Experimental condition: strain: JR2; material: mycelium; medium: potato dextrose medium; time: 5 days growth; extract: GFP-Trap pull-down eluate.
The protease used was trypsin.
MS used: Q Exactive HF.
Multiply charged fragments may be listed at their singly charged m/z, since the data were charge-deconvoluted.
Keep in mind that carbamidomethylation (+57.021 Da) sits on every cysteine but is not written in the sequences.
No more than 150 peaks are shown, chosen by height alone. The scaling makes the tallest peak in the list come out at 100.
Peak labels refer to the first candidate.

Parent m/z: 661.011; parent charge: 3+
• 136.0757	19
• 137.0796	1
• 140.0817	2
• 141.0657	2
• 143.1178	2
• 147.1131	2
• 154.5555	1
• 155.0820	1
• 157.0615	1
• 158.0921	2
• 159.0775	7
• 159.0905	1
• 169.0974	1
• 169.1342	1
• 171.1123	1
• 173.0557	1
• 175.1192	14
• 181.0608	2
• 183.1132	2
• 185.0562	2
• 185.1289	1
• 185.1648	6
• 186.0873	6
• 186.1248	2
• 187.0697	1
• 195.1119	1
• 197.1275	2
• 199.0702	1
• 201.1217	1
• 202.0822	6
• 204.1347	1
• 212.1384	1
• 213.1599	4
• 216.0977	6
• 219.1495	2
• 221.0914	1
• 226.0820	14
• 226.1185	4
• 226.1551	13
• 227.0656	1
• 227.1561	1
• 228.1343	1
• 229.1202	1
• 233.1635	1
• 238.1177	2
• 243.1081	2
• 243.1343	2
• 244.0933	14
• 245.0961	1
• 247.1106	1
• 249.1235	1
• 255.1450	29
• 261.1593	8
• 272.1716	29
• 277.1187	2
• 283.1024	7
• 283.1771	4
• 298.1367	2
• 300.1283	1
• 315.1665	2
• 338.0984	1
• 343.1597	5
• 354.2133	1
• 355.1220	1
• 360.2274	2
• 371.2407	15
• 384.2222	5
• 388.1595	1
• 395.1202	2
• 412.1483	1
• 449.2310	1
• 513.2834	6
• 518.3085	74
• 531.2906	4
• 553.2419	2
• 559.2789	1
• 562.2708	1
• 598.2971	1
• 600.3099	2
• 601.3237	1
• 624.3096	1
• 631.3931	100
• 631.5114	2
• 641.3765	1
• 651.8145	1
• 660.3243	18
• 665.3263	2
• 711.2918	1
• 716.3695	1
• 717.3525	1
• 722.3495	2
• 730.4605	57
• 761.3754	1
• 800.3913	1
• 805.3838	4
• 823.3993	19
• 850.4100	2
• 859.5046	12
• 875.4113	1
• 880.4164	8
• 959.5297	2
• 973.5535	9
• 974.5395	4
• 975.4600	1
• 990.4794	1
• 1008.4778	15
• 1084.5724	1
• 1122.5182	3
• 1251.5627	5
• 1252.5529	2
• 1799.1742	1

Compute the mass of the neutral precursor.
With 1.00728 as the proton mass, (m/z − 1.00728) × 3 = 1980.011 Da.

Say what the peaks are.
y1: 175.12
y2: 272.17
y3: 371.24
y3^2: 186.12
y4: 518.31
y5: 631.39
y6: 730.46
y7: 859.50
y8: 973.55
b2: 159.08
b4: 384.22
b5: 531.29
b7: 823.40
b8: 880.42
b9: 1008.48
b10: 1122.52
b11: 1251.56
y1-17: 158.09
y2-17: 255.15
y3-17: 354.21
y9-17: 1084.57
y12-17^2: 717.35
b2-18: 141.07
b3-18: 238.12
b5-18: 513.28
b7-18: 805.38
a3: 228.13
internal-GP: 155.08
internal-VP-28: 169.13
internal-VI-28: 185.16
internal-GQ: 186.09
internal-VP: 197.13
internal-EV-28: 201.12
internal-VI: 213.16
internal-NE-28: 216.10
internal-YG: 221.09
internal-NE-18: 226.08
internal-PK: 226.16
internal-EV: 229.12
internal-IF-28: 233.16
internal-QN: 243.11
internal-NE: 244.09
internal-FE-28: 249.12
internal-IF: 261.16
internal-FE: 277.12
internal-GPK: 283.18
internal-GQN: 300.13
internal-NEV: 343.16
internal-VIF: 360.23
internal-PKFEY: 665.33
internal-PKFEYG: 722.35
imm. Y: 136.08
imm. Y+i: 137.08
internal-PK+i: 227.16
internal-NE+i: 245.10

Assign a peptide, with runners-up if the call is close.
- TGPKFEYGQNEVIFVPR: confident, 99%

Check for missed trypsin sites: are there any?
Cleavage was missed after K4, for a total of 1.